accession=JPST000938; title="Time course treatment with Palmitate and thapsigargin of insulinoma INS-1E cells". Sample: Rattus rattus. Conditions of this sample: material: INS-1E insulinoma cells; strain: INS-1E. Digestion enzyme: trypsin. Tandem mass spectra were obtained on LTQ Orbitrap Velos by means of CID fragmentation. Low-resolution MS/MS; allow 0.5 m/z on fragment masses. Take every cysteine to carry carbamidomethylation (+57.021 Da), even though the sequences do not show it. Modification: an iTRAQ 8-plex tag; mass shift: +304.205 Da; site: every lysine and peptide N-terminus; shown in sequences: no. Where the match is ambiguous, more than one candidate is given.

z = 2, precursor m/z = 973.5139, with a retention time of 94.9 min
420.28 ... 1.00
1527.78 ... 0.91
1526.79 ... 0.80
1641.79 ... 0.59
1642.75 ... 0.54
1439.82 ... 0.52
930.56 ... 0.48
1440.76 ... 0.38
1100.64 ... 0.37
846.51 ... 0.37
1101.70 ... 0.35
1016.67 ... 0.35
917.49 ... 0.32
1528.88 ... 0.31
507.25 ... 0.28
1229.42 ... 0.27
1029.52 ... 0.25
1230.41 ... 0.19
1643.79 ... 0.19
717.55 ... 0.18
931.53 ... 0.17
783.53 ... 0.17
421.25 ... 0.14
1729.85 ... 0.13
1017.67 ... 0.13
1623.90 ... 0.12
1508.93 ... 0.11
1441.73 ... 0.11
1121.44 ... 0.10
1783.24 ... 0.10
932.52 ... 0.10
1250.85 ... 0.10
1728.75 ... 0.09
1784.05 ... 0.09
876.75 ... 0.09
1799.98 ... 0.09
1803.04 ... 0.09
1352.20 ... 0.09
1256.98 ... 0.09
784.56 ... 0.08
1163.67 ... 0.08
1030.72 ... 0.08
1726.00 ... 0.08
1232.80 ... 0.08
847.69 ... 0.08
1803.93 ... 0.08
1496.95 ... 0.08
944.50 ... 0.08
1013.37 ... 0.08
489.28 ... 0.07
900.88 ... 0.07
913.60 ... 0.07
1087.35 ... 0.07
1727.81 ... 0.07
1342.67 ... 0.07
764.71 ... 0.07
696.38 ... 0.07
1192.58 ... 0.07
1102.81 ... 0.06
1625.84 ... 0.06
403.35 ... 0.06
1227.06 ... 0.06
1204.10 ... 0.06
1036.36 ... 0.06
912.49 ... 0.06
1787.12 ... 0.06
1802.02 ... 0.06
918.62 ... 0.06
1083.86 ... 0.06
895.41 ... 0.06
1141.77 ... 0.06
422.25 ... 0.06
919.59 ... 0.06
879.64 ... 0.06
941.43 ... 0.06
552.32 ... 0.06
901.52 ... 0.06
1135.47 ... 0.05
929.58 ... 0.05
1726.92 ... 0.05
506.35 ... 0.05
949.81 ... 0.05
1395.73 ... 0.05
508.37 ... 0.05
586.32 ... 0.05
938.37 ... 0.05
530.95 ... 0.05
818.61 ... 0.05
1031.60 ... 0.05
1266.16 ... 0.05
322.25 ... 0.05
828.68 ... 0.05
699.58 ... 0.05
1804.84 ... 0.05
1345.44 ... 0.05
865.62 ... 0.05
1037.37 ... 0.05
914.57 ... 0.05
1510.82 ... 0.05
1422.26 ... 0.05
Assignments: [(696.38, "y(6)"), (783.53, "y(7) +S"), (930.56, "y(8) +F"), (1029.52, "y(9) +V"), (1100.64, "y(10) +A"), (1342.67, "y(12) +IE"), (1439.82, "y(13) +P"), (1526.79, "y(14) +S"), (507.25, "b(2) +DS"), (717.55, "b(4) +PI"), (846.51, "b(5) +E"), (917.49, "b(6) +A"), (1016.67, "b(7) +V"), (1163.67, "b(8) +F"), (1250.85, "b(9) +S"), (912.49, "y(8)-H2O"), (489.28, "b(2)-H2O"), (586.32, "b(3)-H2O"), (699.58, "b(4)-H2O"), (1232.80, "b(9)-H2O"), (1395.73, "b(10)-H2O"), (1508.93, "b(11)-H2O"), (818.61, "a(5)"), (420.28, "y(4) or b(1)"), (508.37, "b(2) M+1"), (784.56, "y(7) M+1"), (847.69, "b(5) M+1"), (918.62, "b(6) M+1"), (931.53, "y(8) M+1"), (1017.67, "b(7) M+1"), (1440.76, "y(13) M+1"), (1527.78, "y(14) M+1")]
Plausible peptides:
- DSPIEAVFSYLTGSR, 99%
Modifications: only the fixed ones; Calculated monoisotopic mass: 1945.0100 Da